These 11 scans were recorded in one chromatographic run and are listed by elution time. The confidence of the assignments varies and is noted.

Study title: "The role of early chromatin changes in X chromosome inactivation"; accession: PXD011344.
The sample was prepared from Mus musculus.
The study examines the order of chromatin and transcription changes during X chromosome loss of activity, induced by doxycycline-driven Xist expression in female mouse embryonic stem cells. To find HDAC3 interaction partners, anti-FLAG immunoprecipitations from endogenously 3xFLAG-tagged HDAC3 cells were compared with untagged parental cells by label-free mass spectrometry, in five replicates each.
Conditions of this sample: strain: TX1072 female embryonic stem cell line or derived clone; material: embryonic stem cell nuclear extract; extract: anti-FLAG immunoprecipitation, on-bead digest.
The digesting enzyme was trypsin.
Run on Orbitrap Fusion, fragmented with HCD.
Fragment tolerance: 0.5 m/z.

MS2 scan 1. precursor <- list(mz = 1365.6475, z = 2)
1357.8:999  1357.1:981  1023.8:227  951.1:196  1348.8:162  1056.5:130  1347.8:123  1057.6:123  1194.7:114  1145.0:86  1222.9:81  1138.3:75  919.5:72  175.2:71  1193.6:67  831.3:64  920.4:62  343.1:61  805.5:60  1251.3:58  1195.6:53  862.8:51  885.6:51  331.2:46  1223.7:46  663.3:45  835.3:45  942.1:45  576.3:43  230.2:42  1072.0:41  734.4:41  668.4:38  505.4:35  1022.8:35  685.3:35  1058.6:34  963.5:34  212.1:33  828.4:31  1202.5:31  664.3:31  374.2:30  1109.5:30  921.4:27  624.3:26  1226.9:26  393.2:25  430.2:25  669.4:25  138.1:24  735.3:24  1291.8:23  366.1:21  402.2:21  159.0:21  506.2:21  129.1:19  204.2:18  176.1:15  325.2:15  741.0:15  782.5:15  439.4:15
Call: QTIINDYITSQQ[+0.9840]MHHNAASAMAQR (0.35) or QTIINDYITSQ[+0.9840]QMHHNAASAMAQR (0.35) or QTIINDYITSQQMHHN[+0.9840]AASAMAQR (0.10)
The doubt is over which residue is modified.
Measured neutral mass: 2729.280 Da
Peak identities (best match):
1357.8:999 [n/a]  1357.1:981 [precursor-18(2+)]  1023.8:227 [y18(2+)]  951.1:196 [n/a]  1348.8:162 [n/a]  1056.5:130 [y10]  1347.8:123 [n/a]  1057.6:123 [n/a]  1194.7:114 [y21(2+)]  1145.0:86 [n/a]  1222.9:81 [n/a]  1138.3:75 [n/a]  919.5:72 [y9]  175.2:71 [y1]  1193.6:67 [y11]  831.3:64 [n/a]  920.4:62 [n/a]  343.1:61 [b3]  805.5:60 [y8]  1251.3:58 [y22(2+)]  1195.6:53 [n/a]  862.8:51 [n/a]  885.6:51 [n/a]  331.2:46 [n/a]  1223.7:46 [n/a]  663.3:45 [y6]  835.3:45 [n/a]  942.1:45 [y17(2+)]  576.3:43 [y5]  230.2:42 [b2]  1072.0:41 [n/a]  734.4:41 [y7]  668.4:38 [b6-17]  505.4:35 [y4]  1022.8:35 [n/a]  685.3:35 [b6]  1058.6:34 [n/a]  963.5:34 [n/a]  212.1:33 [b2-18]  828.4:31 [n/a]  1202.5:31 [n/a]  664.3:31 [n/a]  374.2:30 [y3]  1109.5:30 [n/a]  921.4:27 [n/a]  624.3:26 [n/a]  1226.9:26 [n/a]  393.2:25 [n/a]  430.2:25 [n/a]  669.4:25 [n/a]  138.1:24 [n/a]  735.3:24 [y7 13C]  1291.8:23 [n/a]  366.1:21 [n/a]  402.2:21 [n/a]  159.0:21 [n/a]  506.2:21 [n/a]  129.1:19 [n/a]  204.2:18 [n/a]  176.1:15 [n/a]  325.2:15 [b3-18]  741.0:15 [n/a]  782.5:15 [n/a]  439.4:15 [b4-17]

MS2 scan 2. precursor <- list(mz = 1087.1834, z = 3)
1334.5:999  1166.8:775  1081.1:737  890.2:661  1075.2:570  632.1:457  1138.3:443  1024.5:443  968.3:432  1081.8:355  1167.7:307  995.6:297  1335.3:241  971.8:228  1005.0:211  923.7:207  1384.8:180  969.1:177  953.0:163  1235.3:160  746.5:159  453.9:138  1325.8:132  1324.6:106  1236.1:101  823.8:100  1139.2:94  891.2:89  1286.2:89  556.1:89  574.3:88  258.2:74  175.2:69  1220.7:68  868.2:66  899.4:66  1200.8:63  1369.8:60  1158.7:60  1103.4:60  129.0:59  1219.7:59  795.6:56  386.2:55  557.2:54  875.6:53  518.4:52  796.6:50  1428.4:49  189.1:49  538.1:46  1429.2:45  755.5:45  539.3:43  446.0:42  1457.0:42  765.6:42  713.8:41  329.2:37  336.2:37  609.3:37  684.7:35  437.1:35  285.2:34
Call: STSAGSTPTHGPQDSLSGVGGDVQEAFAQGTRR selected as M+1 (0.75) or STSAGSTPTHGPQDSLSGVGGDVQ[+0.9840]EAFAQGTRR (0.05)
A deamidated peptide is hard to tell from a heavier isotope of the unmodified one.
Measured neutral mass: 3258.528 Da (M+1 peak)
Peak identities (best match):
1334.5:999 [y26(2+)]  1166.8:775 [y23(2+)]  1081.1:737 [precursor-18(3+)]  890.2:661 [y26(3+)]  1075.2:570 [n/a]  632.1:457 [y11(2+)]  1138.3:443 [y22(2+)]  1024.5:443 [y31(3+)]  968.3:432 [y19(2+)]  1081.8:355 [b12]  1167.7:307 [n/a]  995.6:297 [y30(3+)]  1335.3:241 [n/a]  971.8:228 [y29(3+)]  1005.0:211 [n/a]  923.7:207 [y27(3+)]  1384.8:180 [y27(2+)]  969.1:177 [n/a]  953.0:163 [n/a]  1235.3:160 [y24(2+)]  746.5:159 [y14(2+)]  453.9:138 [y8(2+)]  1325.8:132 [n/a]  1324.6:106 [b14]  1236.1:101 [n/a]  823.8:100 [n/a]  1139.2:94 [n/a]  891.2:89 [n/a]  1286.2:89 [n/a]  556.1:89 [n/a]  574.3:88 [b7-18]  258.2:74 [b3-18]  175.2:69 [y1]  1220.7:68 [n/a]  868.2:66 [y17(2+)]  899.4:66 [a10]  1200.8:63 [n/a]  1369.8:60 [n/a]  1158.7:60 [n/a]  1103.4:60 [n/a]  129.0:59 [n/a]  1219.7:59 [n/a]  795.6:56 [n/a]  386.2:55 [b5-18]  557.2:54 [n/a]  875.6:53 [b19-18(2+)]  518.4:52 [y9(2+)]  796.6:50 [n/a]  1428.4:49 [y28(2+)]  189.1:49 [b2]  538.1:46 [n/a]  1429.2:45 [n/a]  755.5:45 [n/a]  539.3:43 [n/a]  446.0:42 [n/a]  1457.0:42 [y29(2+)]  765.6:42 [n/a]  713.8:41 [n/a]  329.2:37 [b4-18]  336.2:37 [n/a]  609.3:37 [n/a]  684.7:35 [n/a]  437.1:35 [n/a]  285.2:34 [n/a]

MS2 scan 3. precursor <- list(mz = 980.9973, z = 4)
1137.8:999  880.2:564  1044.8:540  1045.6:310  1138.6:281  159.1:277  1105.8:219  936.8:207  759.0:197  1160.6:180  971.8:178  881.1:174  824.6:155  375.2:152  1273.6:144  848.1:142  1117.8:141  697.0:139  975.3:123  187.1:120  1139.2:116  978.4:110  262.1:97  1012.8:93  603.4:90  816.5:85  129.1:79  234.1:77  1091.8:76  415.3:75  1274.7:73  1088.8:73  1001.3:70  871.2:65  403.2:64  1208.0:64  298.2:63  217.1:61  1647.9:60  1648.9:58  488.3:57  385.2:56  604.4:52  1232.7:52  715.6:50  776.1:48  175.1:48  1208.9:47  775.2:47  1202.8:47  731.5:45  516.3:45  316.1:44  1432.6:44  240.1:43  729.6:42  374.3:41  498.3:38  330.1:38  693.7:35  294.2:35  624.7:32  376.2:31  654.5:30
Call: THHGFLTNATKNPEVIGETYPYQYSVPVRGSSTLR selected as M+1 (0.40) or THHGFLTNATKN[+0.9840]PEVIGETYPYQYSVPVRGSSTLR (0.05)
A deamidated peptide is hard to tell from a heavier isotope of the unmodified one.
Measured neutral mass: 3919.960 Da (M+1 peak)
Peak identities (best match):
1137.8:999 [n/a]  880.2:564 [n/a]  1044.8:540 [n/a]  1045.6:310 [n/a]  1138.6:281 [n/a]  159.1:277 [n/a]  1105.8:219 [b20(2+)]  936.8:207 [n/a]  759.0:197 [n/a]  1160.6:180 [n/a]  971.8:178 [n/a]  881.1:174 [n/a]  824.6:155 [b15(2+) or b22(3+)]  375.2:152 [n/a]  1273.6:144 [y34(3+)]  848.1:142 [n/a]  1117.8:141 [n/a]  697.0:139 [n/a]  975.3:123 [n/a]  187.1:120 [n/a]  1139.2:116 [n/a]  978.4:110 [n/a]  262.1:97 [n/a]  1012.8:93 [n/a]  603.4:90 [y6-17]  816.5:85 [n/a]  129.1:79 [n/a]  234.1:77 [n/a]  1091.8:76 [n/a]  415.3:75 [b4-18]  1274.7:73 [n/a]  1088.8:73 [n/a]  1001.3:70 [n/a]  871.2:65 [n/a]  403.2:64 [n/a]  1208.0:64 [n/a]  298.2:63 [n/a]  217.1:61 [b4(2+)]  1647.9:60 [b15]  1648.9:58 [b15 13C]  488.3:57 [n/a]  385.2:56 [n/a]  604.4:52 [n/a]  1232.7:52 [n/a]  715.6:50 [n/a]  776.1:48 [n/a]  175.1:48 [y1]  1208.9:47 [n/a]  775.2:47 [n/a]  1202.8:47 [n/a]  731.5:45 [n/a]  516.3:45 [n/a]  316.1:44 [n/a]  1432.6:44 [n/a]  240.1:43 [n/a]  729.6:42 [n/a]  374.3:41 [n/a]  498.3:38 [n/a]  330.1:38 [n/a]  693.7:35 [n/a]  294.2:35 [n/a]  624.7:32 [n/a]  376.2:31 [n/a]  654.5:30 [n/a]

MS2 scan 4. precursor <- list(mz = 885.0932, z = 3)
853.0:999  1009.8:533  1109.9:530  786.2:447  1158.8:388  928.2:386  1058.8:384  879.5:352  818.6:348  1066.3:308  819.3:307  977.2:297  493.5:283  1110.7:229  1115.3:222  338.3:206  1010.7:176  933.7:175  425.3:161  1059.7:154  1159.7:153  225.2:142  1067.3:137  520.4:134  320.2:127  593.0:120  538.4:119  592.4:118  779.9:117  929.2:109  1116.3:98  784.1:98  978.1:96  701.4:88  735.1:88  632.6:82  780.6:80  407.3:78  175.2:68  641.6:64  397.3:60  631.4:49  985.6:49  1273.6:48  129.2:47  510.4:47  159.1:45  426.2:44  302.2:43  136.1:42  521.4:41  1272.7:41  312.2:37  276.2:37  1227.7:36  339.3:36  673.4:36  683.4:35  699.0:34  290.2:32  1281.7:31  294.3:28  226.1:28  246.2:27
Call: ISHSLYSGIEGLDES[+79.9663]PTRNAALSR (0.85)
Modified residues: phosphorylation on S15
Mass error: +1.2 ppm
Matched intensity: 63%
Measured neutral mass: 2652.258 Da
Peak identities:
853.0:999 [n/a]  1009.8:533 [y19-98(2+)]  1109.9:530 [y21-98(2+)]  786.2:447 [b15-98(2+)]  1158.8:388 [y21(2+)]  928.2:386 [y18-98(2+)]  1058.8:384 [y19(2+)]  879.5:352 [precursor-18(3+)]  818.6:348 [y22(3+)]  1066.3:308 [y20-98(2+)]  819.3:307 [n/a]  977.2:297 [y18(2+)]  493.5:283 [y9(2+)]  1110.7:229 [n/a]  1115.3:222 [y20(2+)]  338.3:206 [b3]  1010.7:176 [n/a]  933.7:175 [y17(2+)]  425.3:161 [b4]  1059.7:154 [n/a]  1159.7:153 [n/a]  225.2:142 [n/a]  1067.3:137 [n/a]  520.4:134 [b5-18]  320.2:127 [b3-18]  593.0:120 [n/a]  538.4:119 [b5]  592.4:118 [y11-98(2+)]  779.9:117 [n/a]  929.2:109 [n/a]  1116.3:98 [n/a]  784.1:98 [y14(2+)]  978.1:96 [n/a]  701.4:88 [b6]  735.1:88 [y14-98(2+)]  632.6:82 [n/a]  780.6:80 [n/a]  407.3:78 [b4-18]  175.2:68 [y1]  641.6:64 [n/a]  397.3:60 [n/a]  631.4:49 [y6]  985.6:49 [y9]  1273.6:48 [n/a]  129.2:47 [n/a]  510.4:47 [a5]  159.1:45 [n/a]  426.2:44 [b4 13C]  302.2:43 [n/a]  136.1:42 [imm. Y]  521.4:41 [b5-18 13C]  1272.7:41 [n/a]  312.2:37 [n/a]  276.2:37 [n/a]  1227.7:36 [n/a]  339.3:36 [n/a]  673.4:36 [n/a]  683.4:35 [b6-18]  699.0:34 [y12(2+)]  290.2:32 [n/a]  1281.7:31 [y11]  294.3:28 [n/a]  226.1:28 [n/a]  246.2:27 [n/a]

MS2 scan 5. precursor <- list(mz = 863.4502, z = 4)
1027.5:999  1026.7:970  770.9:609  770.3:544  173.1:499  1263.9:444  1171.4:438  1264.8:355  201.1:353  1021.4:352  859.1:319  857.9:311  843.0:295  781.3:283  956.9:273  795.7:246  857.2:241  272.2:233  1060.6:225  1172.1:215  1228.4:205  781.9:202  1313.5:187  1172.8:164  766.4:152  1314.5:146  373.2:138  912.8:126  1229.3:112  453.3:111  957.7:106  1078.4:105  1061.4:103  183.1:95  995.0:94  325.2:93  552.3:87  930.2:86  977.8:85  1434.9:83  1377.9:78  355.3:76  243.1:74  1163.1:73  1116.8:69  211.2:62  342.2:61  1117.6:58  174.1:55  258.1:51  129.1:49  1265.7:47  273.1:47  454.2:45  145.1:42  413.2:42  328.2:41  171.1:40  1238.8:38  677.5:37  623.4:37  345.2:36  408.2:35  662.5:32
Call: TVATPLNQVANPNSAIFGGARPREEVVQKEQE selected as M+1 (0.25) or TVATPLNQVANPNSAIFGGARPREEVVQ[+0.9840]KEQE (0.05)
Measured neutral mass: 3449.772 Da (M+1 peak)
Peak identities (best match):
1027.5:999 [n/a]  1026.7:970 [y28(3+)]  770.9:609 [n/a]  770.3:544 [n/a]  173.1:499 [a2]  1263.9:444 [y23(2+)]  1171.4:438 [y21(2+)]  1264.8:355 [n/a]  201.1:353 [b2]  1021.4:352 [n/a]  859.1:319 [n/a]  857.9:311 [n/a]  843.0:295 [y23(3+)]  781.3:283 [y21(3+)]  956.9:273 [y26(3+)]  795.7:246 [n/a]  857.2:241 [n/a]  272.2:233 [b3]  1060.6:225 [y29(3+)]  1172.1:215 [n/a]  1228.4:205 [y22(2+)]  781.9:202 [n/a]  1313.5:187 [y24(2+)]  1172.8:164 [n/a]  766.4:152 [n/a]  1314.5:146 [n/a]  373.2:138 [b4]  912.8:126 [n/a]  1229.3:112 [n/a]  453.3:111 [n/a]  957.7:106 [n/a]  1078.4:105 [n/a]  1061.4:103 [n/a]  183.1:95 [b2-18]  995.0:94 [n/a]  325.2:93 [n/a]  552.3:87 [n/a]  930.2:86 [y16(2+)]  977.8:85 [n/a]  1434.9:83 [n/a]  1377.9:78 [n/a]  355.3:76 [b4-18]  243.1:74 [n/a]  1163.1:73 [n/a]  1116.8:69 [n/a]  211.2:62 [n/a]  342.2:61 [n/a]  1117.6:58 [n/a]  174.1:55 [n/a]  258.1:51 [y2-18]  129.1:49 [n/a]  1265.7:47 [n/a]  273.1:47 [n/a]  454.2:45 [n/a]  145.1:42 [n/a]  413.2:42 [b8(2+)]  328.2:41 [n/a]  171.1:40 [n/a]  1238.8:38 [n/a]  677.5:37 [n/a]  623.4:37 [n/a]  345.2:36 [a4]  408.2:35 [n/a]  662.5:32 [n/a]

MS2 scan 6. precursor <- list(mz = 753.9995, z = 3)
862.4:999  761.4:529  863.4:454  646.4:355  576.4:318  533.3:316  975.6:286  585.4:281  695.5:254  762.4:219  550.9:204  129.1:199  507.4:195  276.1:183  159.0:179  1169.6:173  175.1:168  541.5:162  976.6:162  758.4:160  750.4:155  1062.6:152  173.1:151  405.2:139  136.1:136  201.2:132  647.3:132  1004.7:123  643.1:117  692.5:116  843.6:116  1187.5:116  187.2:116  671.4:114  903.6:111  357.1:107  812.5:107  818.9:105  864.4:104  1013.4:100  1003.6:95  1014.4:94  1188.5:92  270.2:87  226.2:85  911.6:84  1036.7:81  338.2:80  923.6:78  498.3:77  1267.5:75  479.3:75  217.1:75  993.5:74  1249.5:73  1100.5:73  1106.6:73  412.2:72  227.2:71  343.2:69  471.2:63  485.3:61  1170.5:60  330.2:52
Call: SLHGEFSAS[+79.9663]DSSLTDIQETR (0.60) or SLHGEFSASDS[+79.9663]SLTDIQETR (0.15) or SLHGEFS[+79.9663]ASDSSLTDIQETR (0.15)
The doubt is over which residue is modified.
Measured neutral mass: 2258.977 Da
Peak identities (best match):
862.4:999 [y7]  761.4:529 [y6]  863.4:454 [y7 13C]  646.4:355 [y5]  576.4:318 [n/a]  533.3:316 [y4]  975.6:286 [y8]  585.4:281 [n/a]  695.5:254 [n/a]  762.4:219 [y6 13C]  550.9:204 [b11-98(2+)]  129.1:199 [n/a]  507.4:195 [b10-98(2+)]  276.1:183 [y2]  159.0:179 [n/a]  1169.6:173 [n/a]  175.1:168 [y1]  541.5:162 [n/a]  976.6:162 [y8 13C]  758.4:160 [b7]  750.4:155 [b14(2+)]  1062.6:152 [y9]  173.1:151 [a2]  405.2:139 [y3]  136.1:136 [n/a]  201.2:132 [b2]  647.3:132 [y5 13C]  1004.7:123 [n/a]  643.1:117 [n/a]  692.5:116 [n/a]  843.6:116 [n/a]  1187.5:116 [b12-98]  187.2:116 [n/a]  671.4:114 [b6]  903.6:111 [n/a]  357.1:107 [n/a]  812.5:107 [n/a]  818.9:105 [n/a]  864.4:104 [n/a]  1013.4:100 [b10-98]  1003.6:95 [n/a]  1014.4:94 [n/a]  1188.5:92 [b12-98 13C]  270.2:87 [n/a]  226.2:85 [n/a]  911.6:84 [n/a]  1036.7:81 [n/a]  338.2:80 [b3]  923.6:78 [n/a]  498.3:77 [n/a]  1267.5:75 [b12-18]  479.3:75 [n/a]  217.1:75 [n/a]  993.5:74 [n/a]  1249.5:73 [n/a]  1100.5:73 [b11-98]  1106.6:73 [n/a]  412.2:72 [n/a]  227.2:71 [n/a]  343.2:69 [n/a]  471.2:63 [n/a]  485.3:61 [n/a]  1170.5:60 [n/a]  330.2:52 [n/a]

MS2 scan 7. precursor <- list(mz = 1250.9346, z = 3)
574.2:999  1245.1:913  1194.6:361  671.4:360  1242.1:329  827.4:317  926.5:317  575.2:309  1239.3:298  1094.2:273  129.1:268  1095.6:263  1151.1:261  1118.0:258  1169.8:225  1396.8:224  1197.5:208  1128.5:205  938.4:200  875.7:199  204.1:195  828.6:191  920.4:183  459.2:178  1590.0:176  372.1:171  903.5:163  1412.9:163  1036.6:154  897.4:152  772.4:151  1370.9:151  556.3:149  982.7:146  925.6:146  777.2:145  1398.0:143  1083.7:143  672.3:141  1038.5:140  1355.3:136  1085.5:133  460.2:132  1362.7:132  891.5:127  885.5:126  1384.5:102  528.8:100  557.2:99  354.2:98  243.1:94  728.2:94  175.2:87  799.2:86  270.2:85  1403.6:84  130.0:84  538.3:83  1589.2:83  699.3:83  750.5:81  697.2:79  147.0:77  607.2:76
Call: GGKESDPGVVTQDVNTTTAVLQNENEYMTPVRDGK selected as M+1 (0.35) or GGKESDPGVVTQ[+0.9840]DVNTTTAVLQNENEYMTPVRDGK (0.30) or GGKESDPGVVTQDVN[+0.9840]TTTAVLQNENEYMTPVRDGK (0.10)
Measured neutral mass: 3749.782 Da (M+1 peak)
Peak identities (best match):
574.2:999 [b6]  1245.1:913 [n/a]  1194.6:361 [n/a]  671.4:360 [y6]  1242.1:329 [n/a]  827.4:317 [b9]  926.5:317 [b10]  575.2:309 [b6 13C]  1239.3:298 [n/a]  1094.2:273 [n/a]  129.1:268 [y1-18]  1095.6:263 [n/a]  1151.1:261 [n/a]  1118.0:258 [n/a]  1169.8:225 [n/a]  1396.8:224 [n/a]  1197.5:208 [n/a]  1128.5:205 [n/a]  938.4:200 [n/a]  875.7:199 [n/a]  204.1:195 [y2]  828.6:191 [b9 13C]  920.4:183 [b19-18(2+)]  459.2:178 [b5]  1590.0:176 [n/a]  372.1:171 [b4]  903.5:163 [y8]  1412.9:163 [y25(2+)]  1036.6:154 [n/a]  897.4:152 [y15(2+)]  772.4:151 [y7]  1370.9:151 [n/a]  556.3:149 [b6-18 or y5-18]  982.7:146 [y17(2+)]  925.6:146 [n/a]  777.2:145 [n/a]  1398.0:143 [n/a]  1083.7:143 [y19(2+)]  672.3:141 [y6 13C]  1038.5:140 [n/a]  1355.3:136 [n/a]  1085.5:133 [n/a]  460.2:132 [n/a]  1362.7:132 [n/a]  891.5:127 [n/a]  885.5:126 [n/a]  1384.5:102 [n/a]  528.8:100 [n/a]  557.2:99 [n/a]  354.2:98 [b4-18]  243.1:94 [b3]  728.2:94 [b8]  175.2:87 [n/a]  799.2:86 [n/a]  270.2:85 [n/a]  1403.6:84 [n/a]  130.0:84 [n/a]  538.3:83 [n/a]  1589.2:83 [b30(2+) or y29(2+)]  699.3:83 [n/a]  750.5:81 [n/a]  697.2:79 [n/a]  147.0:77 [y1]  607.2:76 [n/a]

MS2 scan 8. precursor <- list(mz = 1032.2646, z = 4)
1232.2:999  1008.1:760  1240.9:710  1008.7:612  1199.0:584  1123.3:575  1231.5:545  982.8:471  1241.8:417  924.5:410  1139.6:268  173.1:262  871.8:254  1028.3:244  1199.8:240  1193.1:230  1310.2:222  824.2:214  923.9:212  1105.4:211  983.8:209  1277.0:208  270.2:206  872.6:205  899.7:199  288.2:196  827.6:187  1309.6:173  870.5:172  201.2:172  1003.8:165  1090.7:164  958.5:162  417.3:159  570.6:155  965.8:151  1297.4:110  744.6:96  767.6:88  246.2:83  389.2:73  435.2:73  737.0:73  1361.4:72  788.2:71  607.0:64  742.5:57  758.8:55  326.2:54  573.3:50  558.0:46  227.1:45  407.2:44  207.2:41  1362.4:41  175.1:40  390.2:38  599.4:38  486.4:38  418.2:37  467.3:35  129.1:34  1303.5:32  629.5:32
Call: SISFPEVPRS[+79.9663]PKQIPSSPLQQPASPNHPGDSPLPTEAR (0.70) or SISFPEVPRSPKQIPSS[+79.9663]PLQQPASPNHPGDSPLPTEAR (0.05)
The doubt is over which residue is modified.
Measured neutral mass: 4125.029 Da
Peak identities (best match):
1232.2:999 [n/a]  1008.1:760 [precursor-98(4+)]  1240.9:710 [y24(2+)]  1008.7:612 [n/a]  1199.0:584 [y33(3+)]  1123.3:575 [y31(3+) or y32-98(3+)]  1231.5:545 [y34(3+)]  982.8:471 [y28(3+)]  1241.8:417 [n/a]  924.5:410 [n/a]  1139.6:268 [y11]  173.1:262 [a2]  871.8:254 [n/a]  1028.3:244 [n/a]  1199.8:240 [n/a]  1193.1:230 [b21(2+) or y33-18(3+)]  1310.2:222 [n/a]  824.2:214 [b14(2+)]  923.9:212 [n/a]  1105.4:211 [y21(2+)]  983.8:209 [n/a]  1277.0:208 [b23(2+) or y36-98(3+)]  270.2:206 [b3-18]  872.6:205 [n/a]  899.7:199 [n/a]  288.2:196 [b3]  827.6:187 [y24(3+)]  1309.6:173 [y36(3+)]  870.5:172 [y8]  201.2:172 [b2]  1003.8:165 [n/a]  1090.7:164 [y30(3+)]  958.5:162 [n/a]  417.3:159 [b4-18]  570.6:155 [y11(2+)]  965.8:151 [n/a]  1297.4:110 [y25(2+)]  744.6:96 [y14(2+)]  767.6:88 [b13(2+)]  246.2:83 [y2]  389.2:73 [n/a]  435.2:73 [b4]  737.0:73 [n/a]  1361.4:72 [y26(2+)]  788.2:71 [n/a]  607.0:64 [n/a]  742.5:57 [b7-18]  758.8:55 [n/a]  326.2:54 [n/a]  573.3:50 [y5]  558.0:46 [n/a]  227.1:45 [n/a]  407.2:44 [a4]  207.2:41 [n/a]  1362.4:41 [n/a]  175.1:40 [y1]  390.2:38 [n/a]  599.4:38 [n/a]  486.4:38 [n/a]  418.2:37 [b4-18 13C]  467.3:35 [n/a]  129.1:34 [n/a]  1303.5:32 [n/a]  629.5:32 [n/a]

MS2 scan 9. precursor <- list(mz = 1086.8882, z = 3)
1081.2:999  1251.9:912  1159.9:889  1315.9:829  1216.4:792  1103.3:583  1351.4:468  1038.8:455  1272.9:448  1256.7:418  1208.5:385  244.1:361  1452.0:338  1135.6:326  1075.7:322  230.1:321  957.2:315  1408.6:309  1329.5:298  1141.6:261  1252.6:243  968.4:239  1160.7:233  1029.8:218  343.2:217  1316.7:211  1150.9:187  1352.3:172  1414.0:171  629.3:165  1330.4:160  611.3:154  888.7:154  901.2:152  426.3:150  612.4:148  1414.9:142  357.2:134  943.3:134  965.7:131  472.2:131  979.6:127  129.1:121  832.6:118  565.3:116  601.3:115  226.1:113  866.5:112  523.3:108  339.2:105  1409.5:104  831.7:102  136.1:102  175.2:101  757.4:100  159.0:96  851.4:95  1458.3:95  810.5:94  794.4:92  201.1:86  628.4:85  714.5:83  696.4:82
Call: ENISNAQALLEYHLSYLQEVEQLRLER (0.90)
Modified residues: none
Mass error: -7.8 ppm
Matched intensity: 58%
Measured neutral mass: 3257.643 Da
Peak identities:
1081.2:999 [precursor-18(3+)]  1251.9:912 [y20(2+)]  1159.9:889 [y18(2+)]  1315.9:829 [y21(2+)]  1216.4:792 [y19(2+)]  1103.3:583 [y17(2+)]  1351.4:468 [y22(2+)]  1038.8:455 [y16(2+)]  1272.9:448 [n/a]  1256.7:418 [n/a]  1208.5:385 [n/a]  244.1:361 [b2]  1452.0:338 [y24(2+)]  1135.6:326 [n/a]  1075.7:322 [n/a]  230.1:321 [n/a]  957.2:315 [y15(2+)]  1408.6:309 [y23(2+)]  1329.5:298 [n/a]  1141.6:261 [n/a]  1252.6:243 [n/a]  968.4:239 [y24(3+)]  1160.7:233 [n/a]  1029.8:218 [n/a]  343.2:217 [n/a]  1316.7:211 [n/a]  1150.9:187 [n/a]  1352.3:172 [n/a]  1414.0:171 [n/a]  629.3:165 [b6]  1330.4:160 [n/a]  611.3:154 [b6-18]  888.7:154 [y14(2+)]  901.2:152 [y22(3+)]  426.3:150 [b4-18]  612.4:148 [n/a]  1414.9:142 [n/a]  357.2:134 [b3]  943.3:134 [n/a]  965.7:131 [n/a]  472.2:131 [y7(2+)]  979.6:127 [n/a]  129.1:121 [n/a]  832.6:118 [n/a]  565.3:116 [n/a]  601.3:115 [a6]  226.1:113 [b2-18]  866.5:112 [n/a]  523.3:108 [n/a]  339.2:105 [b3-18]  1409.5:104 [n/a]  831.7:102 [n/a]  136.1:102 [imm. Y]  175.2:101 [y1]  757.4:100 [b7]  159.0:96 [n/a]  851.4:95 [n/a]  1458.3:95 [n/a]  810.5:94 [b8-18]  794.4:92 [n/a]  201.1:86 [n/a]  628.4:85 [n/a]  714.5:83 [n/a]  696.4:82 [n/a]

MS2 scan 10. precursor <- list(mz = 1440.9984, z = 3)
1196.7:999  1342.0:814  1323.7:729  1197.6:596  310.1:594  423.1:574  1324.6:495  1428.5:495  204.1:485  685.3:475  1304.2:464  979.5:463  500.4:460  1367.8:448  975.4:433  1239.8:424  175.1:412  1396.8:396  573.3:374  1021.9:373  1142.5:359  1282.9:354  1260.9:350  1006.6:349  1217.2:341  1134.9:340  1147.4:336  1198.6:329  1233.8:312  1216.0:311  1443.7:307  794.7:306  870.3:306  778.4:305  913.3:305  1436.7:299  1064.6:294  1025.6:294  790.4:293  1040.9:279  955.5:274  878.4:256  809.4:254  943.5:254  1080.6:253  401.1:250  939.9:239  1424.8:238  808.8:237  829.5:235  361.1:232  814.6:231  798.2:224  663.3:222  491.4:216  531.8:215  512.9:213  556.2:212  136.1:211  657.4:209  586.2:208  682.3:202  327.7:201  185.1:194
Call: GDHLYVLDTSGGEWWYAHNTTEMGYIPSSYVQPLNYR selected as M+1 (0.85)
Modified residues: none
Matched intensity: 23%
Measured neutral mass: 4319.973 Da (M+1 peak)
Peak identities:
1196.7:999 [n/a]  1342.0:814 [n/a]  1323.7:729 [y11]  1197.6:596 [n/a]  310.1:594 [b3]  423.1:574 [b4]  1324.6:495 [y11 13C]  1428.5:495 [n/a]  204.1:485 [n/a]  685.3:475 [b6]  1304.2:464 [n/a]  979.5:463 [n/a]  500.4:460 [n/a]  1367.8:448 [n/a]  975.4:433 [n/a]  1239.8:424 [n/a]  175.1:412 [y1]  1396.8:396 [n/a]  573.3:374 [n/a]  1021.9:373 [n/a]  1142.5:359 [n/a]  1282.9:354 [n/a]  1260.9:350 [n/a]  1006.6:349 [n/a]  1217.2:341 [n/a]  1134.9:340 [n/a]  1147.4:336 [n/a]  1198.6:329 [n/a]  1233.8:312 [n/a]  1216.0:311 [n/a]  1443.7:307 [n/a]  794.7:306 [n/a]  870.3:306 [n/a]  778.4:305 [n/a]  913.3:305 [b8]  1436.7:299 [y12]  1064.6:294 [n/a]  1025.6:294 [n/a]  790.4:293 [y6]  1040.9:279 [n/a]  955.5:274 [n/a]  878.4:256 [n/a]  809.4:254 [n/a]  943.5:254 [n/a]  1080.6:253 [n/a]  401.1:250 [n/a]  939.9:239 [n/a]  1424.8:238 [n/a]  808.8:237 [n/a]  829.5:235 [n/a]  361.1:232 [n/a]  814.6:231 [y21(3+)]  798.2:224 [n/a]  663.3:222 [n/a]  491.4:216 [n/a]  531.8:215 [n/a]  512.9:213 [n/a]  556.2:212 [n/a]  136.1:211 [imm. Y]  657.4:209 [a6]  586.2:208 [b5]  682.3:202 [n/a]  327.7:201 [n/a]  185.1:194 [n/a]

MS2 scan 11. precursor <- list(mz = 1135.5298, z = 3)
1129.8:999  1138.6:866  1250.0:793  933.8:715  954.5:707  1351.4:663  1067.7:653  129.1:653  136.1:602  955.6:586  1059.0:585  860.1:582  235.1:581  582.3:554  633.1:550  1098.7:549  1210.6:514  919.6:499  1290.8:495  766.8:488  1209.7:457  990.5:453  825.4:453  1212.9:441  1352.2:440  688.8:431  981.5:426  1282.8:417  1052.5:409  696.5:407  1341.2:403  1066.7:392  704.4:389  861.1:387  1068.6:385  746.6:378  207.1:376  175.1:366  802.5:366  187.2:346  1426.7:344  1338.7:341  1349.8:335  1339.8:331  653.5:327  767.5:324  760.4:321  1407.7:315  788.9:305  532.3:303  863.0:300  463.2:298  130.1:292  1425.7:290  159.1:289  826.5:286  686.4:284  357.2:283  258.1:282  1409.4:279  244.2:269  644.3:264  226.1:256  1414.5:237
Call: no peptide assigned
Measured neutral mass: 3403.568 Da